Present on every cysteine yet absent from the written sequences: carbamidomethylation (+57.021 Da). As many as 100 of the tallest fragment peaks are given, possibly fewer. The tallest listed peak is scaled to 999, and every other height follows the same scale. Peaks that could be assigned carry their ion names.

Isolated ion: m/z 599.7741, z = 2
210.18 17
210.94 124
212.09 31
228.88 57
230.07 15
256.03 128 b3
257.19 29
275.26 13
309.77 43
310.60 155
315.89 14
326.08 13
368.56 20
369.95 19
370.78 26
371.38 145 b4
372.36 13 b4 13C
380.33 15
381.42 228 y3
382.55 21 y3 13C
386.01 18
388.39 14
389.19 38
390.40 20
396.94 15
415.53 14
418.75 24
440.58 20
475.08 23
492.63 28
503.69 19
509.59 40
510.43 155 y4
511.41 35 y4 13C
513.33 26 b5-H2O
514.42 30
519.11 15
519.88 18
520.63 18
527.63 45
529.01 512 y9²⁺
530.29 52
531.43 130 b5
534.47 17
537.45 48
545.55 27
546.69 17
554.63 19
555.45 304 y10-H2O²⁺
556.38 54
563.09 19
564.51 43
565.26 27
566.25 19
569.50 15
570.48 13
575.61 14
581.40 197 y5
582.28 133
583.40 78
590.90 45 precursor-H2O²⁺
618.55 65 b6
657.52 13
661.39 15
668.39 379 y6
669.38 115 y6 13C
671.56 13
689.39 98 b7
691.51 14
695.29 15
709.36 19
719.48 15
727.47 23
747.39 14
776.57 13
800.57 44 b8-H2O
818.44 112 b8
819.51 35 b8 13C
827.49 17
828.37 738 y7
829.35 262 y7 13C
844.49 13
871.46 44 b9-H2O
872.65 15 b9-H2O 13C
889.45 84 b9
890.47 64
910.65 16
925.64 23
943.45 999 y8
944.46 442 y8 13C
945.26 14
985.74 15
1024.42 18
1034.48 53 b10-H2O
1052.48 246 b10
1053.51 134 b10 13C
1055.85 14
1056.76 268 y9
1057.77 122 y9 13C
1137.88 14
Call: AALDCSAEAYK - very strong, 99%
Modifications: only the fixed ones
Elemental formula: C50H79N13O19S
Mass error: +0.0 ppm
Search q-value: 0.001
From protein: Secreted protein (SLIV_36430, A0ABN4ELR6)
Residues: 275-285
Taxon: Streptomyces lividans
Observed mass: 1197.534 Da

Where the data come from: The sample is from Streptomyces lividans TK24. Sample details: strain: TK24; material: culture supernatant (secretome); medium: minimal medium; time: late-log exponential phase; method: in-solution digestion. Cleaved with trypsin. The method of fragmentation was CID. The fragment scans are low resolution (about ±0.5 m/z).